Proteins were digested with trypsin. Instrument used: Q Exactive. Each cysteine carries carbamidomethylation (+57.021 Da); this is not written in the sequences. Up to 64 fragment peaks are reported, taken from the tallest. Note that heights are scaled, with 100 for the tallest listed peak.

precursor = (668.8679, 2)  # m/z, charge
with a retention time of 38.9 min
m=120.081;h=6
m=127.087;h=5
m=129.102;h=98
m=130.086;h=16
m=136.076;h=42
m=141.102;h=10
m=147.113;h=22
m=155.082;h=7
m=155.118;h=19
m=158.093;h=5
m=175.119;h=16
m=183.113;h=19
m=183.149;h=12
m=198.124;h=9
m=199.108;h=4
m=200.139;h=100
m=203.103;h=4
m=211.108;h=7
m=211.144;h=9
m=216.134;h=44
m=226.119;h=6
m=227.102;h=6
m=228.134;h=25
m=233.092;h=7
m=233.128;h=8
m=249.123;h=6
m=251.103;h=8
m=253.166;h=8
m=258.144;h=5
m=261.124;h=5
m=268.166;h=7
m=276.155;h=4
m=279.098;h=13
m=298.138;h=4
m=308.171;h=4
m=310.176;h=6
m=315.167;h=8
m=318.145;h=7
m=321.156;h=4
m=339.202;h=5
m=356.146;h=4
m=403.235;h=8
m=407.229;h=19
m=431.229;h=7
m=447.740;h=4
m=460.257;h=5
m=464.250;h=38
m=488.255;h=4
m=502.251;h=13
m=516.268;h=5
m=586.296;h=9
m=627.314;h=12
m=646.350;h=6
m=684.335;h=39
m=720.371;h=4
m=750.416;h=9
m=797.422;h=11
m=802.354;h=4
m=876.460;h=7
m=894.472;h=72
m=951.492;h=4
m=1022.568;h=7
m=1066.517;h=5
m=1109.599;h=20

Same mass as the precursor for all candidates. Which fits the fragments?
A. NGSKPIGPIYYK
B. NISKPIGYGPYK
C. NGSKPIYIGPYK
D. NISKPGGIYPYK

Candidate B. b and y ions matched to peaks: 2 for A, 13 for B, 4 for C and 10 for D.

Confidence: 99%
Fragment matches:
- 127.09: int GP-CO
- 129.10: y(1)-H2O
- 130.09: y(1)-NH3
- 136.08: immonium Y
- 147.11: y(1)
- 155.08: int GP
- 183.15: int PI-CO
- 198.12: int SK-H2O
- 200.14: a(2)
- 211.11: b(2)-NH3
- 211.14: int PI
- 216.13: int SK
- 228.13: b(2)
- 233.13: int PY-CO
- 261.12: int PY
- 268.17: int PIG
- 298.14: b(3)-NH3
- 310.18: y(2)
- 315.17: b(3)
- 318.15: int YGP
- 407.23: y(3)
- 431.23: int PIGY
- 447.74: y(8)²⁺
- 464.25: y(4)
- 627.31: y(5)
- 684.34: y(6)
- 797.42: y(7)
- 894.47: y(8)
- 1022.57: y(9)
- 1109.60: y(10)